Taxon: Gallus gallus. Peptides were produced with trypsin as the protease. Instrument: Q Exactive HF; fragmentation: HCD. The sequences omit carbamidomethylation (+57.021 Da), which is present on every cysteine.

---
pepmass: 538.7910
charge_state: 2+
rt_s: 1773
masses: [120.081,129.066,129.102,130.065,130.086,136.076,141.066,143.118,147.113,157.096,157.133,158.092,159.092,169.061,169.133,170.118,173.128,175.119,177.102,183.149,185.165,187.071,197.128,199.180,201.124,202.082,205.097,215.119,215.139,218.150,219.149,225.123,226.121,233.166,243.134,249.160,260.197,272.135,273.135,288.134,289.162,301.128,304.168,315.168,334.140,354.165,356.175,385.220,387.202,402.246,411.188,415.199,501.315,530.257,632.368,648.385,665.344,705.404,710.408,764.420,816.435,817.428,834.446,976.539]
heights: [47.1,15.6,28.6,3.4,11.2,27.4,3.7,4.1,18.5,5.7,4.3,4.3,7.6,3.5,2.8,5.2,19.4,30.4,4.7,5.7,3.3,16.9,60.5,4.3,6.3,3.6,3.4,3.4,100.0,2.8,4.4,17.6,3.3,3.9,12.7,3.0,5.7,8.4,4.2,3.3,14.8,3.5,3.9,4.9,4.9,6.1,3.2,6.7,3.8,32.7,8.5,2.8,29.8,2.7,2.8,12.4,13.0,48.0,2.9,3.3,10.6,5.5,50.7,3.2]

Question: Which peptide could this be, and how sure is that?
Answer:
  EIEGFVLNR	firm

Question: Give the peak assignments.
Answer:
  120.081 Imm-F
  158.092 y1-NH3
  169.061 internal EG-H2O
  175.119 y1
  177.102 internal GF-CO
  187.071 internal EG
  205.097 internal GF
  215.139 a2
  225.123 b2-H2O
  243.134 b2
  272.135 y2-NH3
  289.162 y2
  304.168 internal GFV
  334.140 internal EGF
  354.165 b3-H2O
  385.220 y3-NH3
  402.246 y3
  411.188 b4-H2O
  501.315 y4
  648.385 y5
  705.404 y6
  816.435 y7-H2O
  817.428 y7-NH3
  834.446 y7

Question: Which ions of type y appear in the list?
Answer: y1, y2, y3, y4, y5, y6 and y7.

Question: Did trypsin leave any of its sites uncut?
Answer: Missed sites: 0.

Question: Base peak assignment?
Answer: m/z 215.139 is due to a2, that is, the first 2 residues (EI), charge 1+, minus CO.